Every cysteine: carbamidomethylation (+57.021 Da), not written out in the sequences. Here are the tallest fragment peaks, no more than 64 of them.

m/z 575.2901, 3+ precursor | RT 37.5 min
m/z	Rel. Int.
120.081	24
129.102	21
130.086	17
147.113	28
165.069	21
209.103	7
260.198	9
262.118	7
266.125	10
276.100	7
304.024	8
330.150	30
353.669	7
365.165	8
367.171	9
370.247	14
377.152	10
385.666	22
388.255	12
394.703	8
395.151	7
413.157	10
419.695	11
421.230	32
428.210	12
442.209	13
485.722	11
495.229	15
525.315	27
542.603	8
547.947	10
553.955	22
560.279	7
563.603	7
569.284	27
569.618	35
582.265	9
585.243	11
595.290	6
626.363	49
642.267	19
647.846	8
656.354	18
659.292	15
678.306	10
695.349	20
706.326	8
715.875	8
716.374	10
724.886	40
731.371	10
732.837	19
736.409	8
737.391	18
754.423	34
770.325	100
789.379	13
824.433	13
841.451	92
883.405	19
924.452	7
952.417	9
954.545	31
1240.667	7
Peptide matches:
- M(+15.99)QHATGQLSQTHQLK (99%)
Formula: C71H118N24O24S | Error: +0.8 ppm | Explained intensity: 78% | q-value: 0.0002 | Measured neutral mass: 1722.848 Da
Peak labels: 147.113 y1; 260.198 y2; 388.255 y3; 525.315 y4; 626.363 y5; 754.423 y6; 841.451 y7; 421.230 y7(2+); 954.545 y8; 1240.667 y11; 656.354 y12(2+); 724.886 y13(2+); 276.100 b2; 413.157 b3; 585.243 b5; 642.267 b6; 770.325 b7; 385.666 b7(2+); 883.405 b8; 442.209 b8(2+); 485.722 b9(2+); 732.837 b13(2+); 789.379 b14(2+); 129.102 y1-H2O; 130.086 y1-NH3; 370.247 y3-H2O; 736.409 y6-H2O; 737.391 y6-NH3; 824.433 y7-NH3; 647.846 y12-NH3(2+); 715.875 y13-H2O(2+); 716.374 y13-NH3(2+); 395.151 b3-H2O; 706.326 b7-CH4SO; 377.152 b7-NH3(2+); 553.955 prec-CH4SO(3+); 569.284 prec-H2O(3+); 569.618 prec-NH3(3+); 209.103 int(HA); 266.125 int(QH); 367.171 int(QTH); 495.229 int(QTHQ)

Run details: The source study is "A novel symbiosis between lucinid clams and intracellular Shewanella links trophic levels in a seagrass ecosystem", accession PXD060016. Peptides were produced with trypsin as the protease. Which instrument and fragmentation? Q Exactive HF and HCD.